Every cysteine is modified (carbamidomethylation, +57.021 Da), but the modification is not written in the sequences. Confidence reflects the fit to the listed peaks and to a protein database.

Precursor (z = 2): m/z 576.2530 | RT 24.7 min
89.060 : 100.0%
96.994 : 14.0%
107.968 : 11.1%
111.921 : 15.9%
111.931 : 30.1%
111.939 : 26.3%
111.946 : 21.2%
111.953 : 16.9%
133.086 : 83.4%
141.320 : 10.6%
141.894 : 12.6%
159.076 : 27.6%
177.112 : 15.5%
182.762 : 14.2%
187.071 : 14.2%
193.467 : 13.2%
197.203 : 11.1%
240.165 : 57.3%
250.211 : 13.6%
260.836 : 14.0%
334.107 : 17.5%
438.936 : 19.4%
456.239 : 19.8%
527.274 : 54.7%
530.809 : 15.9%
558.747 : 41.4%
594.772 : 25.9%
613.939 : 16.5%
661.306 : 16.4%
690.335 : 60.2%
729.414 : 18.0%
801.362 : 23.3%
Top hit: DAM[Oxidation]QYASESK[Label:13C(6)]
Assignment confidence: confident, 99%
Other possibilities: n/a
Modifications: oxidation on M3 and a heavy SILAC label on K10 | Molecular formula: C40[13C]6H72N12O20S | Error: +0.6 ppm | Bonds covered: 6 of 9 | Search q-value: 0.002
Interpreted peaks:
159.076 → a2
187.071 → b2
240.165 → y2
334.107 → b3
456.239 → y4
527.274 → y5
690.335 → y6

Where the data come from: The sample was obtained from Mus musculus. Sample conditions: medium: heavy lysine (13C6-lysine) diet. Protease: trypsin. MS/MS on Q Exactive, fragmentation by HCD.